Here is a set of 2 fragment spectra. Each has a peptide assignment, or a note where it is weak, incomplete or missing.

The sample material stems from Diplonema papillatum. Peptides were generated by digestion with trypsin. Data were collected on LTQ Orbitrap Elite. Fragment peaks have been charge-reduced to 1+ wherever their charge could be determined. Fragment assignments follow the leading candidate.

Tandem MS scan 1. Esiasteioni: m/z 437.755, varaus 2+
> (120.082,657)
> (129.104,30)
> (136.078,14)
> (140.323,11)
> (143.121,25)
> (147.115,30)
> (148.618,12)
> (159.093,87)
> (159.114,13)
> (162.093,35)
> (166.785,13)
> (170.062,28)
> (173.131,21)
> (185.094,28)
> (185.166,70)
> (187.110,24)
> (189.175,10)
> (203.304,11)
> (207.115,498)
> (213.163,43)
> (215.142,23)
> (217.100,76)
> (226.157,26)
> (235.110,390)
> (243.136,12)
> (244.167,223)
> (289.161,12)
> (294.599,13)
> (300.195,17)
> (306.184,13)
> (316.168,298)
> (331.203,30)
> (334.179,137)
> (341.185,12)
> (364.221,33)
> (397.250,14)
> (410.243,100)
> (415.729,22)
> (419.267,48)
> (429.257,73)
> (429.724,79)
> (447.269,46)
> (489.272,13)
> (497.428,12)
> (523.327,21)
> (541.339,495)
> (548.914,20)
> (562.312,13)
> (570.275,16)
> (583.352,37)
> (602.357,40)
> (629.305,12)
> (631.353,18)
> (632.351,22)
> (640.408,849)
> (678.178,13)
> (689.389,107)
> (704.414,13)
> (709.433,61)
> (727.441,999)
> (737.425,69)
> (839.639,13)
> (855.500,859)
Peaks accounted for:
y1: 147.12
y2: 244.17
y3: 331.20
y5: 541.34
y6: 640.41
y7: 727.44
y7++: 364.22
b2: 235.11
b3: 334.18
b4: 447.27
b6: 631.35
y1-H2O: 129.10
y2-H2O: 226.16
y4-H2O: 410.24
y5-H2O: 523.33
y7-H2O: 709.43
b2-H2O: 217.10
b3-H2O: 316.17
b4-H2O: 429.26
a2: 207.12
a3: 306.18
a4: 419.27
internal SV-CO: 159.11
internal PS: 185.09
internal VI-CO: 185.17
internal SV: 187.11
internal VI: 213.16
internal SVI: 300.20
internal SVIP: 397.25
imm(F): 120.08
Leading candidate: FSVIPSPK (prob. 99%)

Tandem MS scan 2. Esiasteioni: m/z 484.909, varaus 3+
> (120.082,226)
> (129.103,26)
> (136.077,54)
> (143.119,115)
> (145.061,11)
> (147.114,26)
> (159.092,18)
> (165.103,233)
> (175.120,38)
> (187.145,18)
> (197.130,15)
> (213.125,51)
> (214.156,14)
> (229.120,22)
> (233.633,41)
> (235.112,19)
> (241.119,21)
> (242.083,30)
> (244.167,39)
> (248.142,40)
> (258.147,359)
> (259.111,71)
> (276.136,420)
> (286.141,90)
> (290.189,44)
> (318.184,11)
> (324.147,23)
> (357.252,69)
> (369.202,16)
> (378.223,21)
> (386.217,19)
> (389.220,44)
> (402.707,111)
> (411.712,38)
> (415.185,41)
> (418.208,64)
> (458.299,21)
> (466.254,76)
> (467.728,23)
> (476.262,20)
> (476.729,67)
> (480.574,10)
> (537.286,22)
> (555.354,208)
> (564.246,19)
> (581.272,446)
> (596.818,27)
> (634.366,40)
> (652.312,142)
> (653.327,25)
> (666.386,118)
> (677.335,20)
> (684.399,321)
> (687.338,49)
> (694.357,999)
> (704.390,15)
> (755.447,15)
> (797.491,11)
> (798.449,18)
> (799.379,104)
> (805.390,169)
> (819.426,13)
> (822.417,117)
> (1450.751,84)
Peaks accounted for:
y1: 175.12
y3: 369.20
y4: 466.25
y4++: 233.63
y5: 537.29
y6: 652.31
b2: 324.15
b5: 687.34
imm(Y): 136.08
imm(W): 159.09
Leading candidate: WHYTVIDAPGHR via the M+1 peak (prob. 55%)